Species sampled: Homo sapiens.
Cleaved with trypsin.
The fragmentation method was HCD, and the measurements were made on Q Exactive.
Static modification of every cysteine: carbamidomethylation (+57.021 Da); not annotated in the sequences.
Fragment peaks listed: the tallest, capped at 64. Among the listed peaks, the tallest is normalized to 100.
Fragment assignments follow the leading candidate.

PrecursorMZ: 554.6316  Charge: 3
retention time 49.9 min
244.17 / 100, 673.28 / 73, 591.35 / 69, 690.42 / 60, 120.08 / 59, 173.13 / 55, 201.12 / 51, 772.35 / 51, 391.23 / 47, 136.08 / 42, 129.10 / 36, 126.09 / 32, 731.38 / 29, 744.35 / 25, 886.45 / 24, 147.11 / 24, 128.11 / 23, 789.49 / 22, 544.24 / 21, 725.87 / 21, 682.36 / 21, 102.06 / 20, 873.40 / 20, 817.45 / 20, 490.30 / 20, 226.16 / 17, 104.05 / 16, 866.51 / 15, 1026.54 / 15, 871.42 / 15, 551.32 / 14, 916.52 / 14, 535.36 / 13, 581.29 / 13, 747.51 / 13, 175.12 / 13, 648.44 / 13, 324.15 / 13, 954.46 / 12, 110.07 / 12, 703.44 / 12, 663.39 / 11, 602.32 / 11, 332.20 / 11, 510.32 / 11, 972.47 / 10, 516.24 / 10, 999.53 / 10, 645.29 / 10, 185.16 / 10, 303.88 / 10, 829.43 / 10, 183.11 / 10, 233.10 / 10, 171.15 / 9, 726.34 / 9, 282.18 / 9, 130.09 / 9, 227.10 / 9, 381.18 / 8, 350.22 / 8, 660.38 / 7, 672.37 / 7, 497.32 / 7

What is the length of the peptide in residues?
Number of residues: 15.

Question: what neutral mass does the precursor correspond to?
(m/z − 1.00728) × 3 = 1660.873 Da.

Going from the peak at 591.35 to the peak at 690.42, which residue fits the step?
Taking the difference yields 99.07, in agreement with valine (V), residue mass 99.07.

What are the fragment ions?
  147.11 y1 +K
  244.17 y2 +P
  391.23 y3 +F
  490.30 y4 +V
  591.35 y5 +T
  690.42 y6 +V
  789.49 y7 +V
  731.38 y13++
  201.12 b2 +VT
  581.29 b6
  744.35 b7 +Y
  873.40 b8 +E
  972.47 b9 +V
  129.10 y1-H2O
  130.09 y1-NH3
  226.16 y2-H2O
  183.11 b2-H2O
  726.34 b7-H2O
  954.46 b9-H2O
  173.13 a2
  227.10 internal PE
  324.15 internal PPE
  381.18 internal PPEG
  544.24 internal PPEGY
  673.28 internal PPEGYE
  102.06 Imm-E
  120.08 Imm-F
  136.08 Imm-Y

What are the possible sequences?
VTPPEGYEVVTVFPK
Match confidence: near certain, 99%
Looks chimeric with: VLHPLEGAVVIIFKK/3 at m/z 555.02, with b3 350.22, y4 535.36, y5 648.44, y6 747.51, b8 817.45, b9 916.52